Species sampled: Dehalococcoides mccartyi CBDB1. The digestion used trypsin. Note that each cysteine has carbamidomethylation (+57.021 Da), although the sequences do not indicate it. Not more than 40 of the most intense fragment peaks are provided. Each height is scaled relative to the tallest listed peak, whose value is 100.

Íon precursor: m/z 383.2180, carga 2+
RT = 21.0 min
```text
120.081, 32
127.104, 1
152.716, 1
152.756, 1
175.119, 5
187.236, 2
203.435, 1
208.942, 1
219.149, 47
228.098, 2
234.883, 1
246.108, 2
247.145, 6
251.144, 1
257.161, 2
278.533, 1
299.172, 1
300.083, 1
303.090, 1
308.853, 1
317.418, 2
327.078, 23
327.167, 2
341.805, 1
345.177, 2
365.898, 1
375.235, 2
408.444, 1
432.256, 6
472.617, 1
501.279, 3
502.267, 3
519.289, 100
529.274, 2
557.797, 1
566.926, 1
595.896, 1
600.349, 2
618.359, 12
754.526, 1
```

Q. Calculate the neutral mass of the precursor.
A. Applying (m/z − 1.00728) × 2 yields 764.421 Da.

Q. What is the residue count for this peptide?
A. A total of 7 residues.

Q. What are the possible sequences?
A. FVSGTVR (99%)

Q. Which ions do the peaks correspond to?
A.
* 519.289 = y5
* 219.149 = a2
* 120.081 = immonium F
* 618.359 = y6
* 247.145 = b2
* 432.256 = y4
* 175.119 = y1
* 502.267 = y5-NH3
* 501.279 = y5-H2O
* 228.098 = internal SGT-H2O
* 345.177 = internal VSGT
* 257.161 = y2-NH3
* 375.235 = y3
* 246.108 = internal SGT
* 600.349 = y6-H2O
* 251.144 = y5-H2O++

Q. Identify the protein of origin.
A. Argininosuccinate synthase (argG, Q3ZYG0), residues 333 to 339.